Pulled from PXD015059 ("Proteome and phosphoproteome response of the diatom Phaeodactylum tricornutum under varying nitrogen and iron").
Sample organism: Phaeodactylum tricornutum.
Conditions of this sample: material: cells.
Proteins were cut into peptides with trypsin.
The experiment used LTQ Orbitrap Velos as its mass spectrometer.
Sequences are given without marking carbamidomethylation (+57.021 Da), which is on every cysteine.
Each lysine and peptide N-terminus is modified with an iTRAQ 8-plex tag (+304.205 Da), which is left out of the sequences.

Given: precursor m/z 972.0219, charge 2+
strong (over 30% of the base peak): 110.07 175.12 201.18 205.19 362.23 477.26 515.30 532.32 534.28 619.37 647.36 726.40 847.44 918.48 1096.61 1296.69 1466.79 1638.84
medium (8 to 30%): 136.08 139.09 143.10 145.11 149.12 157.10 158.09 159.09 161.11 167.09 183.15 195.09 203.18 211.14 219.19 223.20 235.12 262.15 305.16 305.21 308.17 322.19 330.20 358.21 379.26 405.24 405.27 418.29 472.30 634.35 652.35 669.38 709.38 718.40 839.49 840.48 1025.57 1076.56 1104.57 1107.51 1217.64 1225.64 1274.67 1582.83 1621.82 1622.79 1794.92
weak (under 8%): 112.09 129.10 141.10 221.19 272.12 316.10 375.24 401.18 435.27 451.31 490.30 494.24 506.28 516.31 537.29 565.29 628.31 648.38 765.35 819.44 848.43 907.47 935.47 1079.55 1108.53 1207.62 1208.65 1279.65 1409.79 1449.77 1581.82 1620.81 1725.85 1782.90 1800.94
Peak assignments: 175.12 y1 +R; 322.19 y2 +F; 435.27 y3 +I; 532.32 y4 +P; 669.38 y5 +H; 726.40 y6 +G; 839.49 y7 +L; 1025.57 y8 +W; 1096.61 y9 +A; 1225.64 y10 +E; 1296.69 y11 +A; 1466.79 y13 +GI; 1581.82 y14 +D; 362.23 b1 +G; 477.26 b2 +D; 534.28 b3 +G; 647.36 b4 +I; 718.40 b5 +A; 847.44 b6 +E; 918.48 b7 +A; 1104.57 b8 +W; 1217.64 b9 +L; 1274.67 b10 +G; 158.09 y1-NH3; 305.16 y2-NH3; 515.30 y4-NH3; 652.35 y5-NH3; 709.38 y6-NH3; 1207.62 y10-H2O; 1279.65 y11-NH3; 1449.77 y13-NH3; 506.28 a3; 619.37 a4; 1076.56 a8; 167.09 internal-GH-CO; 183.15 internal-PI-CO; 195.09 internal-GH; 211.14 internal-PI; 235.12 internal-HP; 272.12 internal-AEA; 308.17 internal-LGH; 358.21 internal-PIF; 110.07 imm. H; 112.09 imm. R-NH3; 159.09 imm. W; 305.21 intact tag; 1582.83 y14 13C
Peptide call: GDGIAEAWLGHPIFR, 0.99
Modified residues: only the fixed ones
Chemical formula: C83[13C]7H135N24[15N]O23
Calculated monoisotopic mass: 1942.0368 Da
Mass error: -3.9 ppm
Intensity explained: 66%
Bond coverage: 14 of 14
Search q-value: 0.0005
Source protein: Photosystem II CP47 reaction center protein (psbB, A0A6B9XNA4)
Neutral mass: 1942.029 Da